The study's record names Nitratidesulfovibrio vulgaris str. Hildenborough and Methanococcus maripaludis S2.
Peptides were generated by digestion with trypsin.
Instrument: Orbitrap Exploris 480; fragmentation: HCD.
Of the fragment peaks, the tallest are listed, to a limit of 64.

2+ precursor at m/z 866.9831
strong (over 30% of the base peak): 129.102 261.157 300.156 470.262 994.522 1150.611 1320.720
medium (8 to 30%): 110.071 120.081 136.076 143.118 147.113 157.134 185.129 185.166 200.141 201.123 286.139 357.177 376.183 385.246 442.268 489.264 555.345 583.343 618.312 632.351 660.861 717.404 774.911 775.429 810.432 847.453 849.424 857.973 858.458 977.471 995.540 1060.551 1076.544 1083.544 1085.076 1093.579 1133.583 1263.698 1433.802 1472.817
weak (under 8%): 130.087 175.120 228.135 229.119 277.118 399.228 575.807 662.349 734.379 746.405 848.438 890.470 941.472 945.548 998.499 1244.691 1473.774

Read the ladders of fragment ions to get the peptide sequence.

Neutral mass 1731.952 Da (precursor m/z 866.9831, 2+).

Here is the y series, read from the C-terminus and starting from water plus a proton (19.018):
y1 147.113: +128.095 = K
y2 261.157: +114.044 = N
y3 376.183: +115.026 = D
y4 489.264: +113.081 = L/I
y5 618.312: +129.048 = E
y6 746.405: +128.093 = K
y7 847.453: +101.048 = T
y8 994.522: +147.069 = F
y? 1150.611: +156.089 = possibly R, or G + V (order not shown)
y? 1263.698: +113.087 = L/I
y? 1320.720: +57.022 = G
y? 1433.802: +113.082 = L/I
MH+ minus the last y ion: 299.16 = possibly L/I + W (order not shown)

The b ions, taken from the N-terminus, build up from a proton (1.007):
b2 185.129: +184.122 = possibly A + L/I (order not shown)
b3 300.156: +115.027 = D
b5 470.262: +170.106 = possibly A + V, or G + L/I (order not shown)
b6 583.343: +113.081 = L/I
b? 1244.691: +661.348 = an open gap

Result: {184.122}DLGL{156.089}FTKELDNK, incomplete where a mass is shown. Each L may be isoleucine.

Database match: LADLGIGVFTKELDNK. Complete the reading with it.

184.122 = LA (calculated 184.121)
156.089 = GV (calculated 156.090)
Whole peptide: calculated 1731.941 Da, measured 1731.952.

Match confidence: 99%
Explained peaks: [(147.113, "y1+"), (261.157, "y2+"), (376.183, "y3+"), (489.264, "y4+"), (618.312, "y5+"), (746.405, "y6+"), (847.453, "y7+"), (994.522, "y8+"), (1150.611, "y10+"), (575.807, "y10++"), (1263.698, "y11+"), (632.351, "y11++"), (1320.720, "y12+"), (660.861, "y12++"), (1433.802, "y13+"), (717.404, "y13++"), (774.911, "y14++"), (810.432, "y15++"), (185.129, "b2+"), (300.156, "b3+"), (470.262, "b5+"), (583.343, "b6+"), (1244.691, "b12+"), (129.102, "y1-H2O+"), (130.087, "y1-NH3+"), (1133.583, "y10-NH3+"), (157.134, "a2+"), (442.268, "a5+"), (857.973, "precursor-H2O++"), (858.458, "precursor-NH3++"), (201.123, "DL-CO internal"), (228.135, "GIG internal"), (229.119, "DL internal"), (286.139, "DLG internal"), (357.177, "ADLG internal"), (120.081, "immonium F")]